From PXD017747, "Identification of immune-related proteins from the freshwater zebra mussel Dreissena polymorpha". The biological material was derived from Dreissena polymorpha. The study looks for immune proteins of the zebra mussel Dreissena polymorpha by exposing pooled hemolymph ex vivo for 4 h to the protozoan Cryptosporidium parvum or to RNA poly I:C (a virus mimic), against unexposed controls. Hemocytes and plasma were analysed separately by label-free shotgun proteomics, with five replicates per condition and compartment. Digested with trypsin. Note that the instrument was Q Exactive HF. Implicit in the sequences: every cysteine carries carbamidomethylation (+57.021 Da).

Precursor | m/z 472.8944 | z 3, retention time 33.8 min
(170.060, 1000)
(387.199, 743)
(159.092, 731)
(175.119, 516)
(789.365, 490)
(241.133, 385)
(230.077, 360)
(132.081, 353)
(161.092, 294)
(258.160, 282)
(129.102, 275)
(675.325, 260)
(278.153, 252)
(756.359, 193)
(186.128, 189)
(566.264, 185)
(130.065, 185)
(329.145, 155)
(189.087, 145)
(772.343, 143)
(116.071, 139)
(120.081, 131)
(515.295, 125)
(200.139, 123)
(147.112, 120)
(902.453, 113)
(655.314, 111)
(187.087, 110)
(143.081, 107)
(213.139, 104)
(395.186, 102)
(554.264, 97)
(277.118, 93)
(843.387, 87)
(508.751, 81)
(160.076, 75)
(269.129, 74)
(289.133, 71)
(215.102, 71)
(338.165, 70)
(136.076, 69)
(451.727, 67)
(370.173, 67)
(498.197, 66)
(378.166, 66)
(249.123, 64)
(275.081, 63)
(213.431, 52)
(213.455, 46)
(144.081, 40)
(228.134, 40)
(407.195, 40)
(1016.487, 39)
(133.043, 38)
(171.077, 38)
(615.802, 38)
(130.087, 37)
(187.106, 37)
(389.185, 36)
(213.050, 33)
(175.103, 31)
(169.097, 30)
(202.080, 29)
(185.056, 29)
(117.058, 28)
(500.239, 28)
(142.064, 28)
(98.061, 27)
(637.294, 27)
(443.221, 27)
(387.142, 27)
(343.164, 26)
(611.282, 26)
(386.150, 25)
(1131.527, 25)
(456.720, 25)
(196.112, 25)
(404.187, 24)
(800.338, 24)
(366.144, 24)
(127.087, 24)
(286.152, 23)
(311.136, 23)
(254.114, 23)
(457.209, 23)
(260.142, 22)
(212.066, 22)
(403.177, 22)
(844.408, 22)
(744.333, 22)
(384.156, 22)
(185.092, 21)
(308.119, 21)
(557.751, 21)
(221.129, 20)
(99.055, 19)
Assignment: WVDNINCKPDR 0.99
Formula: C60H93N19O19S | Error: -0.1 ppm | Explained intensity: 41% | Backbone bonds with an ion: 9 of 10 | Measured neutral mass: 1415.661 Da
Peak annotations: 175.119 -> y1, 387.199 -> y3, 515.295 -> y4, 675.325 -> y5, 338.165 -> y5++, 789.365 -> y6, 395.186 -> y6++, 902.453 -> y7, 451.727 -> y7++, 1016.487 -> y8, 508.751 -> y8++, 1131.527 -> y9, 566.264 -> y9++, 615.802 -> y10++, 286.152 -> b2, 370.173 -> y3-NH3, 772.343 -> y6-NH3, 443.221 -> y7-NH3++, 500.239 -> y8-NH3++, 557.751 -> y9-NH3++, 498.197 -> b4-NH3, 611.282 -> b5-NH3, 258.160 -> a2, 329.145 -> internal-VDN, 343.164 -> internal-DNI, 403.177 -> internal-NCK, 133.043 -> immonium C(cam), 159.092 -> immonium W